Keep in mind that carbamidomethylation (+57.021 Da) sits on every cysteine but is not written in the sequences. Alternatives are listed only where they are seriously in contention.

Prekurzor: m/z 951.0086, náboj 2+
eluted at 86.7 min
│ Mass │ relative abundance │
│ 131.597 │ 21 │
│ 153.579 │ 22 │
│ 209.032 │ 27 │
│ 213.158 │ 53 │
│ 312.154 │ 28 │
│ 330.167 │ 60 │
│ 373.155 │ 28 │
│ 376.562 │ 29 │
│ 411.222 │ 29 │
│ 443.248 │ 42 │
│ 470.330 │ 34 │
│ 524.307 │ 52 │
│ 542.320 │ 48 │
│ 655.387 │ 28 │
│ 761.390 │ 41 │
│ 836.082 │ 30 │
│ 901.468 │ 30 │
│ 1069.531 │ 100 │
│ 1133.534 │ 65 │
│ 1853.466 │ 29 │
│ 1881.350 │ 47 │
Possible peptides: {"VLLSEILPAGM(+15.99)PFANANK": 0.90}
Elemental formula: C86H141N21O25S
Calculated monoisotopic mass: 1900.0128 Da
Error: -5.3 ppm
Bond coverage: 6 of 17
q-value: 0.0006
Protein: DNA-directed RNA polymerase subunit beta' (rpoC, A0A0K2G9J9)
Neutral mass: 1900.003 Da
Marked peaks: 761.390 = y7 | 1133.534 = y11 | 901.468 = y17++ | 213.158 = b2 | 542.320 = b5 | 655.387 = b6 | 1069.531 = y11-CH4SO | 524.307 = b5-H2O | 312.154 = internal LSE-H2O | 330.167 = internal LSE | 373.155 = internal PAGM(+15.99) | 443.248 = internal LLSE

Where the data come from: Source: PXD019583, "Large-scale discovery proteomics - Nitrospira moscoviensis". The specimen is from Nitrospira moscoviensis. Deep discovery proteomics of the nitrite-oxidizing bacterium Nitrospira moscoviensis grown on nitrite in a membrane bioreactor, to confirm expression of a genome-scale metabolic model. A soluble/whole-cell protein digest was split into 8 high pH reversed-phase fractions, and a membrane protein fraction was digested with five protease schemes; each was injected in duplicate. Experimental condition: run type: fraction series; strain: M-1; genome: NZ_CP011801.1; material: cells; medium: NOB mineral salts medium with nitrite; setting: membrane bioreactor, steady state; extract: soluble protein fraction, high pH reversed-phase fractionated; fraction: high pH fraction 7. Proteins were digested with trypsin. Mass spectrometer used: Q Exactive.